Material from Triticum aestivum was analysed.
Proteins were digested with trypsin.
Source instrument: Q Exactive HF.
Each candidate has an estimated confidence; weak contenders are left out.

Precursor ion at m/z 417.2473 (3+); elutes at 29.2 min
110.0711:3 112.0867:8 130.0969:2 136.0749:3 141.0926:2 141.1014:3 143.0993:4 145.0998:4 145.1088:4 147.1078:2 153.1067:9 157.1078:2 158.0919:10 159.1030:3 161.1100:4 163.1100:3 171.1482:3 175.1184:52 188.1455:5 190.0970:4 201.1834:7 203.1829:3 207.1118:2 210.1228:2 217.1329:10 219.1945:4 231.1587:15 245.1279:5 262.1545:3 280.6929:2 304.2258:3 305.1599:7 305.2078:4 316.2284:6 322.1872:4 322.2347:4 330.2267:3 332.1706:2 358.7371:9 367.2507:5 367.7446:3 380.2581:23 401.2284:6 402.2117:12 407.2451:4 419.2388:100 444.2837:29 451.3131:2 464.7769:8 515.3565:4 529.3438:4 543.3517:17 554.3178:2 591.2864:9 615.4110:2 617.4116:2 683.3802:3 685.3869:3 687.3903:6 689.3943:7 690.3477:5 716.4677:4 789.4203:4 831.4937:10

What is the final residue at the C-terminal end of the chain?
Arginine (R).

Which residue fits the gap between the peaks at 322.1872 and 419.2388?
The separation is 97.0516, consistent with proline (P) at residue mass 97.0528.

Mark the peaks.
175.1184 → y1
322.1872 → y2
419.2388 → y3
210.1228 → y3++
591.2864 → y5
690.3477 → y6
789.4203 → y7
231.1587 → b1++
280.6929 → b2++
330.2267 → b3++
716.4677 → b4
358.7371 → b4++
831.4937 → b5
464.7769 → b6++
157.1078 → y1-H2O
158.0919 → y1-NH3
305.1599 → y2-NH3
401.2284 → y3-H2O
402.2117 → y3-NH3
543.3517 → b2-NH3
407.2451 → b5-H2O++
217.1329 → int. PF-CO
245.1279 → int. PF
112.0867 → imm(R-NH3)

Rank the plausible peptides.
[iTRAQ8plex]-RVVGDPFR
Posterior probability: 99%

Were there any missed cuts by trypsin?
The peptide has 1, after R1.

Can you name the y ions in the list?
y1, y2, y3, y5, y6 and y7.

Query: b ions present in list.
b1, b2, b3, b4, b5 and b6.